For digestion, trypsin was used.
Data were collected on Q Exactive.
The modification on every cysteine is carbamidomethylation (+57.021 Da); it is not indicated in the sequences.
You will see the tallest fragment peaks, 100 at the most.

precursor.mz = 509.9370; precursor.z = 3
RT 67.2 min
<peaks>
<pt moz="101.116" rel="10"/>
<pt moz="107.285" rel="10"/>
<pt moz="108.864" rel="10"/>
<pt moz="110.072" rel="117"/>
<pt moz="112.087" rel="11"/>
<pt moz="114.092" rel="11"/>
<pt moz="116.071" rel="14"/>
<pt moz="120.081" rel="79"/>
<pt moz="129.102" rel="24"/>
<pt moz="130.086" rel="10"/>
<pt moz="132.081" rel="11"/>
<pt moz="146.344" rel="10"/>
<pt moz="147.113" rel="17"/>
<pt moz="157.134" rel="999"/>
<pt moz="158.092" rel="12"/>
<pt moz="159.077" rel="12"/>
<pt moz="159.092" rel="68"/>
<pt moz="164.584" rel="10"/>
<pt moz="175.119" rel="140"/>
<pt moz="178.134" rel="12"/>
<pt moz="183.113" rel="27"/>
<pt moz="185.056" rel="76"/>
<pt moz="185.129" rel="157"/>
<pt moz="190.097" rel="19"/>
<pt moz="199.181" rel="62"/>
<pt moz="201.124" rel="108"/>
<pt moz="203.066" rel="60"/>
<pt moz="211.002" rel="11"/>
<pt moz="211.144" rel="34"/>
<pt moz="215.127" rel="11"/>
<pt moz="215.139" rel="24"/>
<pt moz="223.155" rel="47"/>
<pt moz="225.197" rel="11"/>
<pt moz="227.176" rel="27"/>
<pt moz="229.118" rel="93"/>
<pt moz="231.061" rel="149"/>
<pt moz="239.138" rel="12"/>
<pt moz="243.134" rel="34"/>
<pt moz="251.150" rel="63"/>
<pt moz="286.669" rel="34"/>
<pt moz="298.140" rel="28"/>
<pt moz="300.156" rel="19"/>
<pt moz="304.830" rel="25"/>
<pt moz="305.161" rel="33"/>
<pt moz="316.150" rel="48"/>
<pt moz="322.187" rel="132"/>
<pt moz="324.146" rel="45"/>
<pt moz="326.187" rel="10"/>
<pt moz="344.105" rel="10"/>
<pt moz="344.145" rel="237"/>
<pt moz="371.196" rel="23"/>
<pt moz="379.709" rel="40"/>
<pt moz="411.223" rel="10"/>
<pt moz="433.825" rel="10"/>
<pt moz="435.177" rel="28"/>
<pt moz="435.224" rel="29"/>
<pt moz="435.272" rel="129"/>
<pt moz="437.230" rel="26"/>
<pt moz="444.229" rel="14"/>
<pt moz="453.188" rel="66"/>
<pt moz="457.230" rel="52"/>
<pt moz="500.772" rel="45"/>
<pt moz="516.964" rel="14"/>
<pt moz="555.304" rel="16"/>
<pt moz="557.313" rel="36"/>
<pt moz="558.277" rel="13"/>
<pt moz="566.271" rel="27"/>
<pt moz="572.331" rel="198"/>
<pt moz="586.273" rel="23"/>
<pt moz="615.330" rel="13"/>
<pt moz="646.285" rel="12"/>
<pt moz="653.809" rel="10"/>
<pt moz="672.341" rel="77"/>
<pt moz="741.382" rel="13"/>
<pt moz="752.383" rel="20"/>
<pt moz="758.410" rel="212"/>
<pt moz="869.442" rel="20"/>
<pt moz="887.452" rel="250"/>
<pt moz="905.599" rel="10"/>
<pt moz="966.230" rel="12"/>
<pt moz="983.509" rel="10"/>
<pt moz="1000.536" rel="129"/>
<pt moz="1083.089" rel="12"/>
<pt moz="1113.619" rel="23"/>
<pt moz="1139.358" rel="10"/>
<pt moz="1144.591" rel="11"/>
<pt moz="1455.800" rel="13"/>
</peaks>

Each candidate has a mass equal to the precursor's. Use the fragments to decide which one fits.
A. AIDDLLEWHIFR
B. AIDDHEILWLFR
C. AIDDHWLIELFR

A - AIDDLLEWHIFR.

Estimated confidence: near certain
Peak annotations: 157.134 a2+, 887.452 y6+, 344.145 int(IDD), 758.410 y5+, 572.331 y4+, 185.129 b2+, 231.061 int(DD), 175.119 y1+, 322.187 y2+, 1000.536 y7+, 435.272 y3+, 110.072 Imm-H, 201.124 int(ID-CO), 229.118 int(ID), 120.081 Imm-F, 672.341 y10++, 159.092 Imm-W, 453.188 int(EWH), 251.150 int(HI), 199.181 int(LL-CO), 203.066 int(DD-CO), 457.230 int(IDDL), 223.155 int(HI-CO), 500.772 y7++, 324.146 int(WH), 379.709 y5++, 557.313 y8++, 243.134 int(LE), 286.669 y4++, 305.161 y2-NH3+, 435.224 y6-H2O++, 435.177 int(EWH-H2O), 227.176 int(LL), 566.271 int(LEWH), 437.230 int(WHI), 215.139 int(LE-CO), 371.196 y5-NH3++, 1113.619 y8+, 869.442 y6-H2O+, 752.383 b7-H2O+, 300.156 b3+, 555.304 y4-NH3+, 444.229 y6++, 741.382 y5-NH3+, 158.092 y1-NH3+, 112.087 Imm-R-NH3, 983.509 y7-NH3+